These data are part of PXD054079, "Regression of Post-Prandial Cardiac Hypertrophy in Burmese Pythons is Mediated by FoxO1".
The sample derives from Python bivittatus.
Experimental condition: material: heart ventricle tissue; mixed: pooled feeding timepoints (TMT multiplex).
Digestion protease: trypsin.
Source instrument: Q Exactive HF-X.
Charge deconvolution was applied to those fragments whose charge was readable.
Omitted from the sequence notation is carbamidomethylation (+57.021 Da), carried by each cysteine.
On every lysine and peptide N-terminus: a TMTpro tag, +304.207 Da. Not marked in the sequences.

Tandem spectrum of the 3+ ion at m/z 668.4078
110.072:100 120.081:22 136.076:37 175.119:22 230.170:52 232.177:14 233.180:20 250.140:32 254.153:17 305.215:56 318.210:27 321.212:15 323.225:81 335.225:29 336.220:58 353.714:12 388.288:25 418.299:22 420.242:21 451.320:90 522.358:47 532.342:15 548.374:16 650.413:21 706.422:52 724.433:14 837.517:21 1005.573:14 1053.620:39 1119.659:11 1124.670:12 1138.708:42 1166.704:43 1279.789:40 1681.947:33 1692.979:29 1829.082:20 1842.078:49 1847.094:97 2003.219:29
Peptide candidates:
- DKNSILW[+15.9949]AK (prob. 90%)
Modifications: oxidation on W7
Formula: C73[13C]21H154N16[15N]6O24
Intensity explained: 35%
Protein match: Titin (TTN, A0A9F5I8Y1)
Protein positions: 23838-23846
Taxon: Python bivittatus
Measured neutral mass: 2002.202 Da
Stretches of unproven order: K2-S4
Fragment matches: y_1 (451.320), y_2 (522.358), y_3 (724.433), y_4 (837.517), b_1 (420.242), b_4 (1053.620), b_5 (1166.704), b_6 (1279.789), y_3-18 (706.422), a_5 (1138.708), precursor (2003.219), tag ion (305.215)